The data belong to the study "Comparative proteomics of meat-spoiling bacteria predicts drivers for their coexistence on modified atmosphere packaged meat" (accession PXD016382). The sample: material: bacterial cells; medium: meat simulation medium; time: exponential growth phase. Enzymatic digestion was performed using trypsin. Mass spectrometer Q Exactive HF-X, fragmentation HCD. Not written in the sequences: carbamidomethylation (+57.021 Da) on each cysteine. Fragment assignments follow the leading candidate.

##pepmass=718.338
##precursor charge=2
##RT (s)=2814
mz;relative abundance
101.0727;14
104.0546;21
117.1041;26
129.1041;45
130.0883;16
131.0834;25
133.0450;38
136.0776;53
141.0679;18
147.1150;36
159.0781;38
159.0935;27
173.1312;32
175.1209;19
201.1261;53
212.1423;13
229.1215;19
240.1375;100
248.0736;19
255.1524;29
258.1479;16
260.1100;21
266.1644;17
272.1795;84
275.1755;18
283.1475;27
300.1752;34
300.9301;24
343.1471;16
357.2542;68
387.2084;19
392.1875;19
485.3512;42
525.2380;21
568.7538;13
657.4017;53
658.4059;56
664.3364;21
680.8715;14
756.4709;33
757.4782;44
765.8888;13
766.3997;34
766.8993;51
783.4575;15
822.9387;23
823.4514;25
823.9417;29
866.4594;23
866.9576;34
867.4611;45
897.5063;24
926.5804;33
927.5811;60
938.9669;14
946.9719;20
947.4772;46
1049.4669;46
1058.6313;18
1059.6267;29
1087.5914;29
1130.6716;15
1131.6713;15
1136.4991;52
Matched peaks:
147.1150 → y1 +K
1049.4669 → y9
525.2380 → y9^2
1136.4991 → y10 +S
568.7538 → y10^2
300.1752 → b2 +WL
387.2084 → b3 +S
129.1041 → y1-H2O
130.0883 → y1-NH3
272.1795 → a2
159.0935 → imm(W)
Candidates, best first:
1. WLSPENFDNEGK: probable, 90%
Calculated mass: 1434.6416 Da
Explained intensity: 20%
Bonds covered: 3 of 11
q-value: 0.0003
Measured neutral mass: 1434.661 Da
Residues the ladder does not order: W1-L2, P4-G11